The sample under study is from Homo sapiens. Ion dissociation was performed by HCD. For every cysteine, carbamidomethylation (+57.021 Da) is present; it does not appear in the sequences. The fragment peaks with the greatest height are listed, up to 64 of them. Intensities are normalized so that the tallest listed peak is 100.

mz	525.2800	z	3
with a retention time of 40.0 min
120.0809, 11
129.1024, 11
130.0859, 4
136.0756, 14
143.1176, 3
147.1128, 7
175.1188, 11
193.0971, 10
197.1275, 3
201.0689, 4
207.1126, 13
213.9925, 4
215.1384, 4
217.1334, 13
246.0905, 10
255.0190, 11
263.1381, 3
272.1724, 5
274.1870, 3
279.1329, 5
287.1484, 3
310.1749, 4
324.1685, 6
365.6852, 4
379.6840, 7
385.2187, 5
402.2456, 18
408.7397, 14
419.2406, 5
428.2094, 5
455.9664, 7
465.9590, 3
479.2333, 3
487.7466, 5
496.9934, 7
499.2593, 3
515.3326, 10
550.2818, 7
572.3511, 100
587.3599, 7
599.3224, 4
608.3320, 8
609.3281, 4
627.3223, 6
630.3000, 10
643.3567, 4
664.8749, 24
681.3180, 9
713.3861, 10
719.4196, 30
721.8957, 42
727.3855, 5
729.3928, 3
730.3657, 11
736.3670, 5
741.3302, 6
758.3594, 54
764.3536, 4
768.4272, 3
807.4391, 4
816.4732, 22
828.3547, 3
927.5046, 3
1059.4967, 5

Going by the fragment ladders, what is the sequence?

From precursor m/z 525.2800 and charge 3+, the neutral mass comes to 1572.818 Da.

y ions in order from the C-terminus, measured from water plus a proton (19.018):
y1 175.1188: +156.1010 = R
y2 274.1870: +99.0682 = V
y3 402.2456: +128.0586 = Q
y4 515.3326: +113.0870 = L/I
y5 572.3511: +57.0185 = G
y6 719.4196: +147.0685 = F
y7 816.4732: +97.0536 = P
From the last y ion to the intact peptide (MH+): 757.35 = a gap, not read here

b ions read from the N-terminal end; the starting point is a proton (1.007):
b2 246.0905: +245.0832 = a mass that would fit M + N
b 630.3000: +384.2095 = a gap, not read here
b 758.3594: +128.0594 = Q
b 1059.4967: +301.1373 = a gap, not read here

Combined: [gap 245.0832][gap 384.2095]QPFGLQVR. These steps give only the mass of each gap. I and L are not distinguished.

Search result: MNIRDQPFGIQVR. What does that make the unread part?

MN weighs 245.083, for the gap of 245.0832.
IRD weighs 384.212, for the gap of 384.2095.
Total: 1572.819 Da calculated, 1572.818 Da from the precursor.

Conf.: 99%
Peak identities: 572.35 y(5), 758.36 b(6), 721.90 y(12) 2+, 719.42 y(6), 664.87 y(11) 2+, 816.47 y(7), 402.25 y(3), 408.74 y(7) 2+, 175.12 y(1), 120.08 immonium F, 730.37 a(6), 630.30 b(5), 246.09 b(2), 515.33 y(4), 713.39 y(12)-NH3 2+, 608.33 y(10) 2+, 379.68 b(6) 2+, 741.33 b(6)-NH3, 385.22 y(3)-NH3, 428.21 b(7) 2+, 1059.50 b(9), 599.32 y(10)-H2O 2+, 274.19 y(2), 927.50 y(8)-NH3, 499.26 internal NIRD